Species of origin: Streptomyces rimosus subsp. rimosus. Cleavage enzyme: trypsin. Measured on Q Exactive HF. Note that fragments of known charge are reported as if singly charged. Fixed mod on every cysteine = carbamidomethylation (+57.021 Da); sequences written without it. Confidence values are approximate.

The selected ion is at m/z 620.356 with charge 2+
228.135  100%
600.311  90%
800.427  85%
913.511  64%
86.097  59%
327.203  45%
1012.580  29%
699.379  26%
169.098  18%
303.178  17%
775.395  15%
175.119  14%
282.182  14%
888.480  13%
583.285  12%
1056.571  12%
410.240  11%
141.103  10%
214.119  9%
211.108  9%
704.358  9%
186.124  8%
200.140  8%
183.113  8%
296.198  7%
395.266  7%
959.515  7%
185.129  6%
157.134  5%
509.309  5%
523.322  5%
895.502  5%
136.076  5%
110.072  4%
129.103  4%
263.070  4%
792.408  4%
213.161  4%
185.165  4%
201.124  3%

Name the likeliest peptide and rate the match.
INVLTVPAEQR - 99%

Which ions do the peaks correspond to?
Imm-L/I 86.097
internal PA-CO 141.103
internal PA 169.098
y1 175.119
internal TV-H2O 183.113
internal VL-CO 185.165
internal NV-CO 186.124
a2 200.140
internal TV 201.124
b2-NH3 211.108
internal VL 213.161
internal NV 214.119
b2 228.135
y2 303.178
b3 327.203
b5-H2O 523.322
y5-NH3 583.285
y5 600.311
y6 699.379
y7 800.427
y8-H2O 895.502
y8 913.511
y9 1012.580

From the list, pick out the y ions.
y1, y2, y5, y6, y7, y8 and y9.